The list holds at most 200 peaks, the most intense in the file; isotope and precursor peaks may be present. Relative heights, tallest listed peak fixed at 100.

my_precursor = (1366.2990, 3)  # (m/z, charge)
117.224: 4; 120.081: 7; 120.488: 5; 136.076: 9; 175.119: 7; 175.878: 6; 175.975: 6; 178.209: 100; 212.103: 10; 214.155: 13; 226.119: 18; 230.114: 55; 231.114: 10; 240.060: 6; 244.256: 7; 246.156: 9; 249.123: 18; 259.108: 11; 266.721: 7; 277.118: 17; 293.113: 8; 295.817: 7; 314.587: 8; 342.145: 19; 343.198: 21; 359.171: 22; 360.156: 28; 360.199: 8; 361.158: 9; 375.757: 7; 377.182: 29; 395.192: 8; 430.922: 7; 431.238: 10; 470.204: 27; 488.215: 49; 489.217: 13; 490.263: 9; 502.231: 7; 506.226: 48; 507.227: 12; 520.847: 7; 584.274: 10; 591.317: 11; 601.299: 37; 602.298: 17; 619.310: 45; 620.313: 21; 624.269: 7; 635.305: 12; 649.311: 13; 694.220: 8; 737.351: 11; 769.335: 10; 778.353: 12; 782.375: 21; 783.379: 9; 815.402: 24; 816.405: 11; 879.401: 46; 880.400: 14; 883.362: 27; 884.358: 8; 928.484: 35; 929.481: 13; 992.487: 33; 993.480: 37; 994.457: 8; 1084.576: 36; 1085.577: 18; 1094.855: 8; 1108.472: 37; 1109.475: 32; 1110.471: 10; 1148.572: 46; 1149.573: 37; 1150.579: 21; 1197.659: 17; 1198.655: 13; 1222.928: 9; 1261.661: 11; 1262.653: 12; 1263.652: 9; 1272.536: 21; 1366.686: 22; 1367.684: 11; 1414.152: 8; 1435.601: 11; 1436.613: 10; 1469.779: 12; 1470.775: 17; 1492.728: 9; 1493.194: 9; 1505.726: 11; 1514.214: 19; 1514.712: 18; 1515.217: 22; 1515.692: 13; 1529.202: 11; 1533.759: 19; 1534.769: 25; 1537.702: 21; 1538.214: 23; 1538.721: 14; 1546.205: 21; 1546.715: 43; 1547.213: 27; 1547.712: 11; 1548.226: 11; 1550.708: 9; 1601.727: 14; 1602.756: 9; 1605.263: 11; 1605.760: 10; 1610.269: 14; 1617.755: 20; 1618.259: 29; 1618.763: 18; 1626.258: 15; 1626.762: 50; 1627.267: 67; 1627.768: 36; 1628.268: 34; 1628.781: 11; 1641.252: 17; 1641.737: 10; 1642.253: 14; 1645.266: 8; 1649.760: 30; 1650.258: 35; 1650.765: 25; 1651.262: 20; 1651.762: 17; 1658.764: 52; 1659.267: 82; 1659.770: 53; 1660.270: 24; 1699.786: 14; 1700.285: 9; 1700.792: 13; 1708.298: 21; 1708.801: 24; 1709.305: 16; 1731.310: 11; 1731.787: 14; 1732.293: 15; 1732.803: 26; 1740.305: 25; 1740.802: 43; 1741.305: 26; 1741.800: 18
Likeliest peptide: unknown
Precursor neutral mass: 4095.875 Da

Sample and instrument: The sample comes from Borreliella burgdorferi. Experimental condition: run type: fraction series; strain: B31-5A4; extract: total proteome, high pH reversed-phase fractionation; fraction: fraction 8.